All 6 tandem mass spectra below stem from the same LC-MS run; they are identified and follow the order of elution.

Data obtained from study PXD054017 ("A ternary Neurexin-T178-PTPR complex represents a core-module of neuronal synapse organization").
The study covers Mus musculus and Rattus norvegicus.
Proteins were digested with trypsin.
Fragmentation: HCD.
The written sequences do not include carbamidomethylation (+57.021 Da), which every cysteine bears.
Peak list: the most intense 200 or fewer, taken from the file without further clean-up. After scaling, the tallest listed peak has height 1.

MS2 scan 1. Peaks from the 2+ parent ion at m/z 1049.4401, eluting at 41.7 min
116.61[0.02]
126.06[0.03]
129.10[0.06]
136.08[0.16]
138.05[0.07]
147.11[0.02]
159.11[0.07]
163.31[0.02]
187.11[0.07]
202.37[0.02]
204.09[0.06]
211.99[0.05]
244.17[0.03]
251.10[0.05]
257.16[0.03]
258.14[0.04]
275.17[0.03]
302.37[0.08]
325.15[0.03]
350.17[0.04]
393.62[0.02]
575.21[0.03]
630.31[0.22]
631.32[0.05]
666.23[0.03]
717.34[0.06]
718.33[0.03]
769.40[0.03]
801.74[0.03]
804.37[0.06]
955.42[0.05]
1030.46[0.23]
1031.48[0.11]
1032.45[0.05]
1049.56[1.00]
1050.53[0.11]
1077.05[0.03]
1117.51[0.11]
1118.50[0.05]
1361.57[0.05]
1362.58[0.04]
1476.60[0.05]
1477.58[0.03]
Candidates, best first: {"SVYSGQDDESPESSPEEQK": "99%"}
Mass error: -0.1 ppm
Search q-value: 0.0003
Species: Mus musculus
Peak labels: y1-18 at 129.10; imm(Y) at 136.08; y1 at 147.11; a2 at 159.11; b2 at 187.11; int(YS) at 251.10; y2-18 at 257.16; y2-17 at 258.14; y2 at 275.17; b3 at 350.17; y5 at 630.31; y5+i at 631.32; y6 at 717.34; y7 at 804.37; y9 at 1030.46; y9+i at 1031.48; y10 at 1117.51; y10+i at 1118.50; y12 at 1361.57; y12+i at 1362.58; y13 at 1476.60; y13+i at 1477.58

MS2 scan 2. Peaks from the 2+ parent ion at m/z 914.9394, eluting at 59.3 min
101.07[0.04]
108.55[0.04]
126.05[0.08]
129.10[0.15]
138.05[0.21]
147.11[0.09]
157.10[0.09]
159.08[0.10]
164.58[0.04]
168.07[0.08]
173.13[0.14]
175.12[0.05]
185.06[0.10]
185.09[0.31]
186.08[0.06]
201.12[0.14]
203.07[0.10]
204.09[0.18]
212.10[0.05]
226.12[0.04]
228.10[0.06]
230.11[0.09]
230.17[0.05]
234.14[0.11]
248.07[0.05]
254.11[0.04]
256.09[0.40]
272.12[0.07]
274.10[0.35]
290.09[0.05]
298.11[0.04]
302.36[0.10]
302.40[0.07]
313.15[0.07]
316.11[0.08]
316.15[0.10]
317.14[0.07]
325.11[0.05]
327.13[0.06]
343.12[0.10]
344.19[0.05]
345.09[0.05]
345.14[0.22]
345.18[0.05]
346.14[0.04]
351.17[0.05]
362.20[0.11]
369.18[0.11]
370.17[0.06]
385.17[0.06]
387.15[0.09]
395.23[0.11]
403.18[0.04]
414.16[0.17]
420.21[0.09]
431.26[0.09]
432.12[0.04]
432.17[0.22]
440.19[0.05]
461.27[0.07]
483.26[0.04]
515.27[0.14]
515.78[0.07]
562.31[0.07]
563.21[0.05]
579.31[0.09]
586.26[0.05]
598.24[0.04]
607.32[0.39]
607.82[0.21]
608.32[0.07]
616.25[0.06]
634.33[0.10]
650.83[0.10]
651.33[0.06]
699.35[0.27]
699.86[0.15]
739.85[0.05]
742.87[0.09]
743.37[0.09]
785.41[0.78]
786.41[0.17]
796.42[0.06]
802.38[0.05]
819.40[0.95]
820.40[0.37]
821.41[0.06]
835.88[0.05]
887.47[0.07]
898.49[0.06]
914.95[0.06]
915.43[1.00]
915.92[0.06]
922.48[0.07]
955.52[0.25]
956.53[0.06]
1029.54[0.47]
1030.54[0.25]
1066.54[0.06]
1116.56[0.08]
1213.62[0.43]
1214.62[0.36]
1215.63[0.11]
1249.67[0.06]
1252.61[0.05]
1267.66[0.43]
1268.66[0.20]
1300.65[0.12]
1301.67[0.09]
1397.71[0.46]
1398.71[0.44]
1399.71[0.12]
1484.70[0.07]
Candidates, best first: {"DSAASPSPSPLPCTVQSK": "99%"}
Mass error: -1.7 ppm
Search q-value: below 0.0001
Species: Mus musculus
Peak labels: imm(Q) at 101.07; y1-18 at 129.10; y1 at 147.11; int(SP-28) at 157.10; int(SA) at 159.08; int(TV-28) at 173.13; b2-18 at 185.06; int(SP) at 185.09; int(TV) at 201.12; b2 at 203.07; int(SAA-18) at 212.10; int(SAA) at 230.11; y2 at 234.14; int(SPS-18) at 254.11; b3-18 at 256.09; int(SPS) at 272.12; b3 at 274.10; a4 at 317.14; b4-18 at 327.13; y3-18 at 344.19; b4 at 345.14; y3-17 at 345.18; b4+i at 346.14; y3 at 362.20; int(SPSP) at 369.18; int(PSPL) at 395.23; b5-18 at 414.16; b5 at 432.17; y4 at 461.27; y9^2 at 515.27; y9^2+i at 515.78; y5 at 562.31; int(PSPSPL) at 579.31; int(PCTVQ) at 586.26; b7-18 at 598.24; y11^2 at 607.32; y11^2+i at 607.82; y11^2+2i at 608.32; b7 at 616.25; y12^2 at 650.83; y12^2+i at 651.33; y13^2 at 699.35; y13^2+i at 699.86; y14^2 at 742.87; y14^2+i at 743.37; y7-17 at 802.38; y7 at 819.40; y7+i at 820.40; y7+2i at 821.41; y9 at 1029.54; y9+i at 1030.54; y10 at 1116.56; y11 at 1213.62; y11+i at 1214.62; y11+2i at 1215.63; y12 at 1300.65; y12+i at 1301.67; y13 at 1397.71; y13+i at 1398.71; y13+2i at 1399.71

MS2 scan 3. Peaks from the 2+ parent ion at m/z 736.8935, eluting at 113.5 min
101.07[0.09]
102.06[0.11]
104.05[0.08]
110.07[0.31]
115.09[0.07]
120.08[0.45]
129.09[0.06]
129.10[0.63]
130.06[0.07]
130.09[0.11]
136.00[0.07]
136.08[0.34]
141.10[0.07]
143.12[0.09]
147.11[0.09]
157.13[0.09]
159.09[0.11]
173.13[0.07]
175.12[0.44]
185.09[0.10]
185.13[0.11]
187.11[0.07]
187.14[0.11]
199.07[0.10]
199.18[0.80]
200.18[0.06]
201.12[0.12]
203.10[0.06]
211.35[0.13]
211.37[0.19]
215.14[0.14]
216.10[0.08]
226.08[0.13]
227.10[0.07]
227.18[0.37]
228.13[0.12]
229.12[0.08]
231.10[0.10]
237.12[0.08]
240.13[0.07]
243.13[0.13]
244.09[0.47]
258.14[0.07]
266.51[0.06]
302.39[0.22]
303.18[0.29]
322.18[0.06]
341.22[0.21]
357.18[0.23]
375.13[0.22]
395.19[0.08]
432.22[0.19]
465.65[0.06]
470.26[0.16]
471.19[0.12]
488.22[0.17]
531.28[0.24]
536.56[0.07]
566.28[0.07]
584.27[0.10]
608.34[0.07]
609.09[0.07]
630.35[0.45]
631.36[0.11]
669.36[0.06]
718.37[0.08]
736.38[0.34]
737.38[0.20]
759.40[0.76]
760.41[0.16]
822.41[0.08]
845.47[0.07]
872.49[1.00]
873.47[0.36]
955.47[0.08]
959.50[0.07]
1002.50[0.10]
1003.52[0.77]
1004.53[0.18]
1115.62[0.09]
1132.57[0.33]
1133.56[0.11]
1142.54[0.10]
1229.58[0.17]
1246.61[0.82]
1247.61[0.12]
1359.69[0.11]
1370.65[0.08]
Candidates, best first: {"ILNEMLEVVEQR": "99%"}
Mass error: +1.3 ppm
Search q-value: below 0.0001
Peak labels: imm(Q) at 101.07; imm(E) at 102.06; imm(M) at 104.05; y1 at 175.12; a2 at 199.18; a2+i at 200.18; int(EV-28) at 201.12; int(LE-28) at 215.14; int(NE-28) at 216.10; int(NE-18) at 226.08; b2 at 227.18; int(LN) at 228.13; int(EV) at 229.12; int(LE) at 243.13; int(NE) at 244.09; y2 at 303.18; b3 at 341.22; int(LNE) at 357.18; int(NEM) at 375.13; y3 at 432.22; b4 at 470.26; int(LNEM) at 488.22; y4 at 531.28; b5-17 at 584.27; y5 at 630.35; y5+i at 631.36; y6 at 759.40; y6+i at 760.41; y7 at 872.49; y8 at 1003.52; y8+i at 1004.53; y9 at 1132.57; y10-17 at 1229.58; y10 at 1246.61; y10+i at 1247.61; y11 at 1359.69

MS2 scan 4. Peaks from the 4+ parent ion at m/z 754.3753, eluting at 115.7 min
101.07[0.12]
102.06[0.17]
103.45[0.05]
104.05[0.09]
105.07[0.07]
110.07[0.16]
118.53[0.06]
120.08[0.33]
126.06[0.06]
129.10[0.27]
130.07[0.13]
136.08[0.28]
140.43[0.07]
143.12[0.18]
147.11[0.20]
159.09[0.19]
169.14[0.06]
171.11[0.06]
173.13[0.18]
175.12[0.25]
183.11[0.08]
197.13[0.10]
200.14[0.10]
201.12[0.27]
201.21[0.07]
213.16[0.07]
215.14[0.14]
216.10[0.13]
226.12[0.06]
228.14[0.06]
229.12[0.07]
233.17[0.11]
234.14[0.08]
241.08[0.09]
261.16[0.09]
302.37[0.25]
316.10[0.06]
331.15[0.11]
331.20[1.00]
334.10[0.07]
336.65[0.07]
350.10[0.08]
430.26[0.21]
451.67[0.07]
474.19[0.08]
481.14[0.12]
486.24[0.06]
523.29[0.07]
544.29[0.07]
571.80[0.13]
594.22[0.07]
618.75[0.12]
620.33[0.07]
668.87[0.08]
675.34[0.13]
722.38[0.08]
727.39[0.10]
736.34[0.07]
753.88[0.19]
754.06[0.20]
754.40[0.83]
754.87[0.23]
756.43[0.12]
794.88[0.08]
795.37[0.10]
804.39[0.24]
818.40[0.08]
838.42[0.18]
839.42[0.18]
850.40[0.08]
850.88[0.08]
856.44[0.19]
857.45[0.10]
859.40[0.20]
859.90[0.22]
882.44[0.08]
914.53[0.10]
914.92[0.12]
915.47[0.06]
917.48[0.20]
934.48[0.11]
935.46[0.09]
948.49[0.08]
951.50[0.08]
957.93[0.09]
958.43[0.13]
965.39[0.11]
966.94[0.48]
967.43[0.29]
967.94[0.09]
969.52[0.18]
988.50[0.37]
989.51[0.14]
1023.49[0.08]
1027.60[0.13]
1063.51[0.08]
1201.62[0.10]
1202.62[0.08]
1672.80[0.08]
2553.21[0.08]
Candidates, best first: {"EIKELENLLSQEEEENVALEEENKR": "99%"}
Mass error: -0.2 ppm
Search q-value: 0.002
Species: Mus musculus
Peak labels: imm(Q) at 101.07; a1 at 102.06; y1 at 175.12; a2 at 215.14; y8-17^2 at 486.24; y9^2 at 544.29; y5 at 675.34; y13^2 at 794.88; y13^2+i at 795.37; y6 at 804.39; b7-18 at 838.42; b7-18+i at 839.42; y14-18^2 at 850.40; y14-17^2 at 850.88; b7 at 856.44; b7+i at 857.45; y14^2 at 859.40; y14^2+i at 859.90; y15-17^2 at 914.92; y7 at 917.48; b8-18 at 951.50; y16-18^2 at 957.93; y16-17^2 at 958.43; y16^2 at 966.94; y16^2+i at 967.43; y16^2+2i at 967.94; b8 at 969.52; y8 at 988.50; y8+i at 989.51; y17^2 at 1023.49; y10 at 1201.62; y10+i at 1202.62

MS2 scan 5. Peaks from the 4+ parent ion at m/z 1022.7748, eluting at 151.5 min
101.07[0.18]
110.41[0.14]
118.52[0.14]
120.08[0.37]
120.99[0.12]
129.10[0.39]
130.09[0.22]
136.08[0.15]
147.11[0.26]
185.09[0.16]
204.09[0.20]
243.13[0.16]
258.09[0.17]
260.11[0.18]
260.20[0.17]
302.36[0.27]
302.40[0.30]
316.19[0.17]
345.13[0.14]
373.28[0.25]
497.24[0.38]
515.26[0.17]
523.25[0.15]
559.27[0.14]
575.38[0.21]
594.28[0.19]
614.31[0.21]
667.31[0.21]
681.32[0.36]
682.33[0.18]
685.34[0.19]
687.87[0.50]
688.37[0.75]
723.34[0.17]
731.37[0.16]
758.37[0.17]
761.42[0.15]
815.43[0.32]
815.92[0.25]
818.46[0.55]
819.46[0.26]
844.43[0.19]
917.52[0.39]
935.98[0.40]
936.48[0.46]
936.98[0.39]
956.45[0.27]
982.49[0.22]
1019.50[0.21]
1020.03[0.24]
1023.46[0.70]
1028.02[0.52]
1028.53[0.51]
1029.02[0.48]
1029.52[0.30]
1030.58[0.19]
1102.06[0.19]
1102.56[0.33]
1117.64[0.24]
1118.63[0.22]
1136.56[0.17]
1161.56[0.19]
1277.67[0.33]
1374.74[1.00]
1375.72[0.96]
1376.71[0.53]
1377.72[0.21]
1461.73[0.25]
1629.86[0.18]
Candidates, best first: {"VKDAAEATLTCIMQLLGAFPSPSGPASPCSLVNETTLIK": "90%"}
Mass error: +0.5 ppm
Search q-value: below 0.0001
Peak labels: imm(Q) at 101.07; imm(F) at 120.08; y1-18 at 129.10; y1-17 at 130.09; y1 at 147.11; int(PS) at 185.09; b5^2 at 243.13; int(PC) at 258.09; int(MQ) at 260.11; y2 at 260.20; int(TLT) at 316.19; int(SPC) at 345.13; y3 at 373.28; int(PSGPAS) at 497.24; int(PSPSGP) at 523.25; y5 at 575.38; b6 at 614.31; b7 at 685.34; y12^2 at 687.87; y12^2+i at 688.37; y13^2 at 731.37; b14-17^2 at 758.37; y15^2 at 815.43; y15^2+i at 815.92; y7 at 818.46; y7+i at 819.46; y8 at 917.52; y18^2 at 935.98; y18^2+i at 936.48; y18^2+2i at 936.98; b10-18 at 982.49; y20-17^2 at 1019.50; y20^2 at 1028.02; y20^2+i at 1028.53; y20^2+2i at 1029.02; y20^2+3i at 1029.52; y9 at 1030.58; y10 at 1117.64; y10+i at 1118.63; y11 at 1277.67; y12 at 1374.74; y12+i at 1375.72; y12+2i at 1376.71; y12+3i at 1377.72; y13 at 1461.73; y15 at 1629.86

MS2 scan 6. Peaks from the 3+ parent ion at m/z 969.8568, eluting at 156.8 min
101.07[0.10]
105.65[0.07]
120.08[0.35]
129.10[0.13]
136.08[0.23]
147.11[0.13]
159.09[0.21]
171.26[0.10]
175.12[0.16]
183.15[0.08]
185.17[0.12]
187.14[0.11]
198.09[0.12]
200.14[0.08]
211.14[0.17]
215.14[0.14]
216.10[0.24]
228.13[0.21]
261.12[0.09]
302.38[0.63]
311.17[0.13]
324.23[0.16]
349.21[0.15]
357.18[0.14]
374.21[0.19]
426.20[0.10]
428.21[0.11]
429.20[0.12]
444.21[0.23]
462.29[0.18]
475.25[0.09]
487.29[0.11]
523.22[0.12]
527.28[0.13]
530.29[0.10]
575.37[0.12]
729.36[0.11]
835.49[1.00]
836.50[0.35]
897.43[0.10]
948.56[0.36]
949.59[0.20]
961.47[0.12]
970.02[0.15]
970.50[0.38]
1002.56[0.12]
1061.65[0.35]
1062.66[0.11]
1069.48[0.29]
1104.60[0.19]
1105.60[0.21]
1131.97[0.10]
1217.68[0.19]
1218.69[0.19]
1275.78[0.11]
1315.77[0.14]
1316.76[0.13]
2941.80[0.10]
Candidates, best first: {"NTIDVWWLFDDGGLTLLIPYLLTTK": "90%"}
Mass error: +0.5 ppm
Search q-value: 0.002
Peak labels: imm(F) at 120.08; y1-18 at 129.10; imm(Y) at 136.08; y1 at 147.11; imm(W) at 159.09; int(IP-28) at 183.15; int(TI-28) at 187.14; b2-18 at 198.09; int(IP) at 211.14; int(TI) at 215.14; b2 at 216.10; int(GGL) at 228.13; int(PY) at 261.12; b3-18 at 311.17; int(LIP) at 324.23; y3 at 349.21; int(IPY) at 374.21; b4-18 at 426.20; b4 at 444.21; y4 at 462.29; int(LIPY) at 487.29; y5 at 575.37; b6 at 729.36; y7 at 835.49; y7+i at 836.50; b7-18 at 897.43; y8 at 948.56; y9 at 1061.65; y9+i at 1062.66; y11 at 1275.78